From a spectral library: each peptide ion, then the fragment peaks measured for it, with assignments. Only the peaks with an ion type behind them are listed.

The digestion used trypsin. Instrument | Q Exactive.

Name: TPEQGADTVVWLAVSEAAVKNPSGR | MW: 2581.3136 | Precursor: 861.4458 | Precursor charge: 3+
Peak m/z | Rel. Int. | ion
159.092 | 56 | imm(W)
171.113 | 7 | a2
175.119 | 6 | y1
199.108 | 26 | b2
227.102 | 32 | internal-PE
288.118 | 5 | internal-ADT
355.161 | 20 | internal-PEQ
371.208 | 4 | internal-WLA
416.225 | 18 | y4
513.242 | 8 | y5-NH3
530.271 | 33 | y5
598.249 | 8 | internal-PEQGAD
643.346 | 5 | y13²⁺
658.353 | 33 | y6
757.434 | 18 | y7
828.469 | 28 | y8
881.405 | 7 | b9-H2O
899.518 | 9 | y9
980.465 | 9 | b10-H2O
998.463 | 34 | b10
1028.554 | 21 | y10
1115.580 | 100 | y11
1184.574 | 8 | b11
1214.643 | 38 | y12
1285.686 | 80 | y13
1398.754 | 22 | y14
Match confidence: 0.99

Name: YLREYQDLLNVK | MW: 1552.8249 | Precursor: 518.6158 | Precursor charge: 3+
Peak m/z | Rel. Int. | ion
246.181 | 45 | y2
249.160 | 58 | a2
341.218 | 13 | internal-LLN
343.201 | 39 | y3-NH3
360.223 | 58 | y3
399.232 | 8 | internal-LRE
433.254 | 16 | b3
473.307 | 51 | y4
534.302 | 61 | a4
562.300 | 58 | b4
586.392 | 13 | y5
697.365 | 57 | a5
701.411 | 19 | y6
725.364 | 60 | b5
951.423 | 13 | b7-NH3
968.451 | 100 | b7
Match confidence: 0.99